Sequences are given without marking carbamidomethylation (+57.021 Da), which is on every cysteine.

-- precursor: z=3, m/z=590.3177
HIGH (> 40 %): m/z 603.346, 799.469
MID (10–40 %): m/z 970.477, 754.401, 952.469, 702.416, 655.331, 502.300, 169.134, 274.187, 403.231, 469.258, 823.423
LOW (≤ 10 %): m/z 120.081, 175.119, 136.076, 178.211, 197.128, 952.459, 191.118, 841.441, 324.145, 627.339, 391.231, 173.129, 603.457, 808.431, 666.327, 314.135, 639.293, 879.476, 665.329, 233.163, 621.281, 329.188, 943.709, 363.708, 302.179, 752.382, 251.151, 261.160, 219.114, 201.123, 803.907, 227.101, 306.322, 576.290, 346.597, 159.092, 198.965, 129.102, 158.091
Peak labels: y1 175.119, y2 274.187, y3 403.231, y4 502.300, y5 603.346, y5(2+) 302.179, y6 702.416, y7 799.469, b2 219.114, b4 469.258, b5 655.331, b6 754.401, b7 841.441, b8 970.477, y1-NH3 158.091, y7-H2O(2+) 391.231, b7-H2O 823.423, b8-H2O 952.469, a2 191.118, a5 627.339, PV-CO internal 169.134, VT-CO internal 173.129, PV internal 197.128, VT internal 201.123, EP internal 227.101, FI-CO internal 233.163, IH internal 251.151, FI internal 261.160, SEP internal 314.135, HW internal 324.145, F immonium 120.081, W immonium 159.092
Candidate: AFIHWVSEPVTVEVR 0.99
Elemental formula: C83H125N21O22 | Monoisotopic mass: 1767.9308 Da | Matched intensity: 89% | Bond coverage: 12 of 14 | Protein match: Probable glutamine--tRNA ligase (LOC113508384, A0A7E5X451) | Stretches of unproven order: A1-F2, I3-H4

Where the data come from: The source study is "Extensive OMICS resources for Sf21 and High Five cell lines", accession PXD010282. Organisms in this study: Spodoptera frugiperda and Trichoplusia ni. Experimental condition: strain: High Five; material: cells; extract: tryptic peptides, high pH reversed-phase prefractionated; method: MaxQuant Andromeda peak list, HCD FTMS. Protease: trypsin. The peak lists were processed by MaxQuant, which moves fragments of known charge to their 1+ m/z.